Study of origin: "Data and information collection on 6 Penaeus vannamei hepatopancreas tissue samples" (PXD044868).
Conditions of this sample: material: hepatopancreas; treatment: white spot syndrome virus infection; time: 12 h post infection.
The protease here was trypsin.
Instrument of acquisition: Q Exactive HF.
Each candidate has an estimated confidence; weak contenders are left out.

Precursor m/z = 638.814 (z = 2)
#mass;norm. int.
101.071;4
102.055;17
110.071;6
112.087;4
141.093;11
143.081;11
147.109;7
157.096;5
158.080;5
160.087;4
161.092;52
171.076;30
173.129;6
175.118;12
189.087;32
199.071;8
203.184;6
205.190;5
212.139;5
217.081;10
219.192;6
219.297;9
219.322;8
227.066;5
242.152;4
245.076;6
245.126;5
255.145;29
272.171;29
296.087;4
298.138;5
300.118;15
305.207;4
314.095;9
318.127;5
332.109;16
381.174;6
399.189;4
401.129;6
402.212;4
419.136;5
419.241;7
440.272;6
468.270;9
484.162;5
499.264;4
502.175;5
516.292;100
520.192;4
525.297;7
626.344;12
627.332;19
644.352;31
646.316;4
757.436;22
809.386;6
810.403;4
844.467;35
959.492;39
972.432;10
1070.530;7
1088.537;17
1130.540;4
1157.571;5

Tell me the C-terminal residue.
The residue is arginine (R).

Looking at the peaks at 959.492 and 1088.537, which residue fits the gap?
A residue mass of 129.043, that of glutamate (E), matches the observed gap of 129.045.

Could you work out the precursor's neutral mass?
Using (m/z − 1.00728) × 2, the mass is 1275.613 Da.

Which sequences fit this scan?
#1 TSEDSIQPFPR 0.99

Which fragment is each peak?
175.118 [y1] | 272.171 [y2] | 419.241 [y3] | 516.292 [y4] | 644.352 [y5] | 757.436 [y6] | 844.467 [y7] | 959.492 [y8] | 1088.537 [y9] | 189.087 [b2] | 318.127 [b3] | 520.192 [b5] | 255.145 [y2-NH3] | 402.212 [y3-NH3] | 499.264 [y4-NH3] | 627.332 [y5-NH3] | 1070.530 [y9-H2O] | 1157.571 [y10-H2O] | 171.076 [b2-H2O] | 300.118 [b3-H2O] | 502.175 [b5-H2O] | 161.092 [a2] | 199.071 [int SE-H2O] | 217.081 [int SE] | 227.066 [int ED-H2O] | 242.152 [int IQ] | 245.076 [int ED] | 245.126 [int PF] | 332.109 [int SED] | 101.071 [immonium Q] | 102.055 [immonium E] | 112.087 [immonium R-NH3]

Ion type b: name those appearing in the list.
b2, b3 and b5.

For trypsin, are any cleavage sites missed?
Zero missed sites.

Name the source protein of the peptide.
2-hydroxyacyl-CoA lyase (C7M84_023102, A0A3R7PVD2), residues 171 to 181.